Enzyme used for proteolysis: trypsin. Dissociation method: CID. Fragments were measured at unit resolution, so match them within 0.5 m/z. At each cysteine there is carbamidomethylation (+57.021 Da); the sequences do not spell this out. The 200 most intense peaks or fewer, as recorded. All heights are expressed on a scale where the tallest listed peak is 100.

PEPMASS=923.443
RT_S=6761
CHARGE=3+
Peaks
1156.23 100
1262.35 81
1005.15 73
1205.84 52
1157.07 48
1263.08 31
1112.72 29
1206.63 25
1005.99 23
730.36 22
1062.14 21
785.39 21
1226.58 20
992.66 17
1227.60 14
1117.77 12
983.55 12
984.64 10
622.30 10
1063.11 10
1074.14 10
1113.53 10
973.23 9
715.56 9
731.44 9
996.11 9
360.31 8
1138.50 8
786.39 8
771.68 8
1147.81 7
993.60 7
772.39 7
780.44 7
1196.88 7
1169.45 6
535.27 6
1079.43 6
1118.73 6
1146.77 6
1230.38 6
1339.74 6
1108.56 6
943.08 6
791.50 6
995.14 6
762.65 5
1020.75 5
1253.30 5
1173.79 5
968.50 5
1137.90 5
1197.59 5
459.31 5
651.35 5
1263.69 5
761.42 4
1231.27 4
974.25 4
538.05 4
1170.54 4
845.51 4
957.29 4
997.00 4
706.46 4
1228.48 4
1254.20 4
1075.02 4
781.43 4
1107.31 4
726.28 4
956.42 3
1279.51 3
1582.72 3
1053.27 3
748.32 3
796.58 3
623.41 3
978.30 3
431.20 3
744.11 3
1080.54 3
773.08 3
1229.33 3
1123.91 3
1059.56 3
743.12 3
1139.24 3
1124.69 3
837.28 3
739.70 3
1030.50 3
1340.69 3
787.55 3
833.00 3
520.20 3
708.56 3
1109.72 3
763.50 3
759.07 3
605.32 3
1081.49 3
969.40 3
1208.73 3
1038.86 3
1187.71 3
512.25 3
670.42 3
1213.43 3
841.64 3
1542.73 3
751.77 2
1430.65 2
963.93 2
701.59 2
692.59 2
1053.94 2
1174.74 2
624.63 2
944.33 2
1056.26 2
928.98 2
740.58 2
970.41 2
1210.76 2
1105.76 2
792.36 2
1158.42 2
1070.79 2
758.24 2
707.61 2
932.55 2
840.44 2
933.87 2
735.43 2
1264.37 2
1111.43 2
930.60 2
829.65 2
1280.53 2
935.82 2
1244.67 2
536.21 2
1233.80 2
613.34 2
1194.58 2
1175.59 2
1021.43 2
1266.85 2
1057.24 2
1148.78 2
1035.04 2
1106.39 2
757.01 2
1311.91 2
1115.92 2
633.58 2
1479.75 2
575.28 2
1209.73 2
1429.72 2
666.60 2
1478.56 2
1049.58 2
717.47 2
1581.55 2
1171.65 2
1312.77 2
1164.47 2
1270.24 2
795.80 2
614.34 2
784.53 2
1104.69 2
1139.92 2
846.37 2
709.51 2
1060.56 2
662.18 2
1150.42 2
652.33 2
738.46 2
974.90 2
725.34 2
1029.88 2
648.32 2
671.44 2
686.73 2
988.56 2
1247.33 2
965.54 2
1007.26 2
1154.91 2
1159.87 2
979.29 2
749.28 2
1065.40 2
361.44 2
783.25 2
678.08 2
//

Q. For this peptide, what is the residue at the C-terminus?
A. It is lysine (K).

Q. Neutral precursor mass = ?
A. 2767.307 Da, found by subtracting 1.00728 from the m/z and multiplying the difference by 3.

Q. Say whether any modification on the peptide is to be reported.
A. No reportable modification.

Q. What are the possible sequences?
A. ASEHIIEMGPGSGYLGGEVVYSGTTEK
Estimated confidence: 0.99

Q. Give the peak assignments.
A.
y5	535.27
y5 iso1	536.21
y6	622.30
b6	651.35
b6 iso1	652.33
b14++	715.56
y7	785.39
y7 iso1	786.39
b9	968.50
b9 iso1	969.40
y9	983.55
b20++	992.66
b21++	1074.14
y10	1112.72
y10 iso1	1113.53
b22++	1117.77
y12	1226.58
y12 iso1	1227.60
y13	1339.74
y13 iso1	1340.69
b15	1542.73

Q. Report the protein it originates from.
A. UvrABC system protein A (B9G79_17500, A0A1Z3NCS7, Bdellovibrio bacteriovorus), residues 587 to 613.